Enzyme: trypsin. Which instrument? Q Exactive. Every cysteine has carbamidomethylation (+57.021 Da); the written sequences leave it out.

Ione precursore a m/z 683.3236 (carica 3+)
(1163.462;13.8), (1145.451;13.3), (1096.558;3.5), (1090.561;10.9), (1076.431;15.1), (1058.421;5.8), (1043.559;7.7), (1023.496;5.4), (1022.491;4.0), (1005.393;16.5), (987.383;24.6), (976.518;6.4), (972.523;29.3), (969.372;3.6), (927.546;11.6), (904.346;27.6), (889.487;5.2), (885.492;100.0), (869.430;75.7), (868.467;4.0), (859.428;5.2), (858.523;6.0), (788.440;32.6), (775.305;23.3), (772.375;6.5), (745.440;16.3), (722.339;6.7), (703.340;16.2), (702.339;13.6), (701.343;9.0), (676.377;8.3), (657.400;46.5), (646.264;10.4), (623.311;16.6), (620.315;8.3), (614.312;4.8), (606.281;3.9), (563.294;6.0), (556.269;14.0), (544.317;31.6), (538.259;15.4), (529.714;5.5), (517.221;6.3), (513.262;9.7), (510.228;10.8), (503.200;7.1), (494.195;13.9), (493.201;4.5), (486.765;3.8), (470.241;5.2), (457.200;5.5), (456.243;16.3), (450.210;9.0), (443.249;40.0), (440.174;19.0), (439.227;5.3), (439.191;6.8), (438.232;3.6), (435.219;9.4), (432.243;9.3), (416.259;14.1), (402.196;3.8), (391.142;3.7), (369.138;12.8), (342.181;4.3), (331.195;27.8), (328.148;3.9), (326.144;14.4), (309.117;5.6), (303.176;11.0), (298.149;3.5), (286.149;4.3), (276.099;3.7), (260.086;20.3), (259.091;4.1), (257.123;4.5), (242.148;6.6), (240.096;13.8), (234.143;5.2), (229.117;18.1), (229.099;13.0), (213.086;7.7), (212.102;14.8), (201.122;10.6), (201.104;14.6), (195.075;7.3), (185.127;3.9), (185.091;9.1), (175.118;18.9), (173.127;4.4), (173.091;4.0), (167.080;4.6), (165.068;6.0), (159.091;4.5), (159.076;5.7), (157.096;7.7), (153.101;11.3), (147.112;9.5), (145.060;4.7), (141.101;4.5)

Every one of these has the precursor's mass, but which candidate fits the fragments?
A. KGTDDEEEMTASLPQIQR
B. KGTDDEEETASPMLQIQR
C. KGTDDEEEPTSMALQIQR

B. The number of matched b and y ions is 9 for A, 20 for B and 10 for C.

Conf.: almost certain
Identified fragments:
  157.10 internal SP-CO
  159.08 internal GT
  167.08 internal SP-H2O
  173.09 internal TA
  175.12 y1
  185.09 internal SP
  201.10 internal PM-CO
  229.10 internal PM
  242.15 internal LQ
  259.09 internal EE
  286.15 y2-NH3
  303.18 y2
  342.18 internal PML
  402.20 b4
  416.26 y3
  443.25 y7²⁺
  470.24 internal PMLQ
  486.77 y8²⁺
  494.20 b9-H2O²⁺
  503.20 b9²⁺
  517.22 b5
  529.71 b10-H2O²⁺
  544.32 y4
  646.26 b6
  657.40 y5
  775.31 b7
  788.44 y6
  868.47 y7-NH3
  885.49 y7
  904.35 b8
  972.52 y8
  987.38 b9-H2O
  1005.39 b9
  1043.56 y9
  1058.42 b10-H2O
  1076.43 b10
  1145.45 b11-H2O
  1163.46 b11
Probably mixed in: QQEAVPSPNNLPASTGPPDK (3+), giving y1 147.11, b2 257.12, y4 456.24, b4 457.20, y5 513.26, b5 556.27, y6 614.31, y7 701.34, y8 772.38, y9 869.43, y11 1096.56